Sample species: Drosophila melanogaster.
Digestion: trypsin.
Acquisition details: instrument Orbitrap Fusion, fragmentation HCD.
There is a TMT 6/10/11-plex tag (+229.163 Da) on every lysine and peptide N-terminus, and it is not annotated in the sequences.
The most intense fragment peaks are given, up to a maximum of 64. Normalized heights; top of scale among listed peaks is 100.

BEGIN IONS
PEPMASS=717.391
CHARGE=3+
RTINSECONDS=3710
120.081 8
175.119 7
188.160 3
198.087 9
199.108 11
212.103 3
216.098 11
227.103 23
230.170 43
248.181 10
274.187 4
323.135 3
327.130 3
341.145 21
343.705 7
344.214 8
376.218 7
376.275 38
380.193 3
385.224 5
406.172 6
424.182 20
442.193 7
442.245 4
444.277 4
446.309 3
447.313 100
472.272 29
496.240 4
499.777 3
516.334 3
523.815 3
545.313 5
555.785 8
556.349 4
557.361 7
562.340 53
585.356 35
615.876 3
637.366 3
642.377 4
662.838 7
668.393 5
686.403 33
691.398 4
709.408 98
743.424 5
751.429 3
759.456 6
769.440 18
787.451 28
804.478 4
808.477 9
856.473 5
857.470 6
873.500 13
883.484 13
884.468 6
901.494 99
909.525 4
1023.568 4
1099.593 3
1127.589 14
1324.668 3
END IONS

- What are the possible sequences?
  NQLTTNPENTVFDAK, probability 99%

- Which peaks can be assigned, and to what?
  120.081 -> imm(F), 198.087 -> int TN-H2O, 199.108 -> int PE-CO, 212.103 -> int NP, 216.098 -> int TN, 227.103 -> int PE, 230.170 -> whole tag, 323.135 -> int NPE-H2O, 341.145 -> int NPE, 344.214 -> b1, 376.275 -> y1, 442.193 -> int TNPE, 444.277 -> a2, 447.313 -> y2, 472.272 -> b2, 545.313 -> y3-NH3, 557.361 -> a3, 562.340 -> y3, 585.356 -> b3, 668.393 -> b4-H2O, 686.403 -> b4, 691.398 -> y4-H2O, 709.408 -> y4, 759.456 -> a5, 769.440 -> b5-H2O, 787.451 -> b5, 808.477 -> y5, 873.500 -> a6, 883.484 -> b6-H2O, 884.468 -> b6-NH3, 901.494 -> b6, 909.525 -> y6, 1023.568 -> y7, 1099.593 -> a8, 1127.589 -> b8, 1324.668 -> b10-H2O

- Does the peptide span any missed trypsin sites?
  No.

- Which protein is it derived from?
  Endoplasmic reticulum chaperone BiP (Hsc70-3, P29844), residues 83 to 97.

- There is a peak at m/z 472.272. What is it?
  The ion at m/z 472.272 is b2, corresponding to the first 2 residues (NQ), charge 1+.

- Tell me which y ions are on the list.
  y1, y2, y3, y4, y5, y6 and y7.